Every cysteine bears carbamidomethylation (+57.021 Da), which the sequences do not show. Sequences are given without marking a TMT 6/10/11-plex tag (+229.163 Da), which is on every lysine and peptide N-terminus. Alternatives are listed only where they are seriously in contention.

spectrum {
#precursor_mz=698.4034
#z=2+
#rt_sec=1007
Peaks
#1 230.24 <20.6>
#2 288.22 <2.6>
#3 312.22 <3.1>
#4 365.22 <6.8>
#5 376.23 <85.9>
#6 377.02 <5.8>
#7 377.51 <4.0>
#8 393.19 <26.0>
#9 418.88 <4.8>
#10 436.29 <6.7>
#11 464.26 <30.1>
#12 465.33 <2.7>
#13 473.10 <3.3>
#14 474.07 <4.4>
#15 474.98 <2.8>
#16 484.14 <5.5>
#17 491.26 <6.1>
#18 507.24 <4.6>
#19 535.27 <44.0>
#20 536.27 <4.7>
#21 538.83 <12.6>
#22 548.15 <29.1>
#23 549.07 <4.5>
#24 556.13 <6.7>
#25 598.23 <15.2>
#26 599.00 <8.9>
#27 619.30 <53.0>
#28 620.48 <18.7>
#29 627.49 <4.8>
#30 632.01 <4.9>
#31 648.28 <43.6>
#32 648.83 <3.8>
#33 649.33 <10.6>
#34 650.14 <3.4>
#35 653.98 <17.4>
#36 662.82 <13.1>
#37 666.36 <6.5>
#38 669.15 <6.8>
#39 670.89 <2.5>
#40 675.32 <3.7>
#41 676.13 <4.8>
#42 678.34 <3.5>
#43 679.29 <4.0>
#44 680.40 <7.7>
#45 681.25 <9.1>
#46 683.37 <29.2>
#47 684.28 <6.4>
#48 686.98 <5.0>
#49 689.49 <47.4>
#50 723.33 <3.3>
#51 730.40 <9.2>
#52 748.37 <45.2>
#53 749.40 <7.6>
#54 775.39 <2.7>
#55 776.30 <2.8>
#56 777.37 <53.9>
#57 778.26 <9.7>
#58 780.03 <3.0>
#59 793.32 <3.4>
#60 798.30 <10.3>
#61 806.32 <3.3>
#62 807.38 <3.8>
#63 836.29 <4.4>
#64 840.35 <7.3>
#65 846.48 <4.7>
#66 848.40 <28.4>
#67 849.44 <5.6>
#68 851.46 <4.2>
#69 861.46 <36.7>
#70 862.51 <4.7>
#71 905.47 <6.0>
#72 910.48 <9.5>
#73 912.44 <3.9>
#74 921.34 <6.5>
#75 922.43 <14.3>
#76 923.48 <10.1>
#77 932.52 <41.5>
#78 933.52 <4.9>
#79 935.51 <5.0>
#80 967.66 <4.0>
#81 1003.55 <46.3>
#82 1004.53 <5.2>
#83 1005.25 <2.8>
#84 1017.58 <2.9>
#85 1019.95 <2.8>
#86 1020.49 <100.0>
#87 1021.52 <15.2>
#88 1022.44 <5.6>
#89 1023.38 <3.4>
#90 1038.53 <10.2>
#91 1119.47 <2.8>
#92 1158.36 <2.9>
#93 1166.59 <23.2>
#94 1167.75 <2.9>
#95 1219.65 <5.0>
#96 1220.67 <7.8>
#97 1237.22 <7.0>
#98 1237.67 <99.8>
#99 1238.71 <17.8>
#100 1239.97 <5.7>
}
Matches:
1. YAAIEAGDK (confidence 99%)
PTMs: only the fixed ones; Formula: C57[13C]8H104N12[15N]2O19; Calculated mass: 1394.7811 Da; Matched intensity: 59%; Bond coverage: 8 of 8; Protein: Small ribosomal subunit protein bS20 (rpsT, P0A7U9); Residues: 36-44; Measured neutral mass: 1394.792 Da; Cleavage: one end was not made by the enzyme
Peak annotations: 376.23 -> y1 | 491.26 -> y2 | 548.15 -> y3 | 619.30 -> y4 | 748.37 -> y5 | 861.46 -> y6 | 932.52 -> y7 | 1003.55 -> y8 | 393.19 -> b1 | 464.26 -> b2 | 535.27 -> b3 | 648.28 -> b4 | 777.37 -> b5 | 848.40 -> b6 | 905.47 -> b7 | 1020.49 -> b8 | 730.40 -> y5-18 | 365.22 -> a1 | 436.29 -> a2 | 507.24 -> a3 | 689.49 -> precursor-18^2 | 465.33 -> b2 M+1 | 536.27 -> b3 M+1 | 549.07 -> y3 M+1 | 620.48 -> y4 M+1 | 778.26 -> b5 M+1 | 849.44 -> b6 M+1 | 862.51 -> y6 M+1 | 933.52 -> y7 M+1 | 1004.53 -> y8 M+1 | 1021.52 -> b8 M+1

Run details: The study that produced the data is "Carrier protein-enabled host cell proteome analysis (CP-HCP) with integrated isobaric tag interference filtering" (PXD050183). Organism: Escherichia coli. Conditions of this sample: strain: DH5-alpha; material: cell lysate digest; medium: LB broth. Proteins were proteolysed with trypsin. The fragmentation method was CID, and the measurements were made on Orbitrap Fusion. The fragment scans are low resolution (about ±0.5 m/z).